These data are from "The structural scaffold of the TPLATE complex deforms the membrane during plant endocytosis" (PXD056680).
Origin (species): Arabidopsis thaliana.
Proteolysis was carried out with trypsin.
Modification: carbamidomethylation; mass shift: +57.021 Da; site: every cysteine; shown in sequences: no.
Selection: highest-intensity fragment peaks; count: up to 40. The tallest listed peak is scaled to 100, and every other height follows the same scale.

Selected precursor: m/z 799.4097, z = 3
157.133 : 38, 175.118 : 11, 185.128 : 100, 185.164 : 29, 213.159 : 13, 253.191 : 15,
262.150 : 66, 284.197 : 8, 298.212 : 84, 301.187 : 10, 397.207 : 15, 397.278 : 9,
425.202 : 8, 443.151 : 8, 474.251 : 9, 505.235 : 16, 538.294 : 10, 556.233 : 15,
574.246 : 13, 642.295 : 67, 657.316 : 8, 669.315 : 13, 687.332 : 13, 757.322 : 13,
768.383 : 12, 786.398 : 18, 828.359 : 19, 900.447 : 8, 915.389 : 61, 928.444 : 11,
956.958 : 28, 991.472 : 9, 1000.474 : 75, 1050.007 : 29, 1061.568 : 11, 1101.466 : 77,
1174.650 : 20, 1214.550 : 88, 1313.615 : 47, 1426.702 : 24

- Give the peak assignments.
  157.133: a2, 175.118: y1, 185.128: b2, 185.164: int LV-CO, 213.159: int LV, 262.150: y2, 284.197: int GLL, 298.212: b3, 397.278: b4, 505.235: y5, 642.295: y6, 657.316: y12^2, 757.322: y7, 828.359: y8, 915.389: y9, 928.444: y18^2, 956.958: y19^2, 991.472: y20-H2O^2, 1000.474: y20^2, 1050.007: y21^2, 1101.466: y10, 1214.550: y11, 1313.615: y12, 1426.702: y13

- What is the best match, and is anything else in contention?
  ALLVSGGSDGLLVLWSADHGADSR (confidence 99%)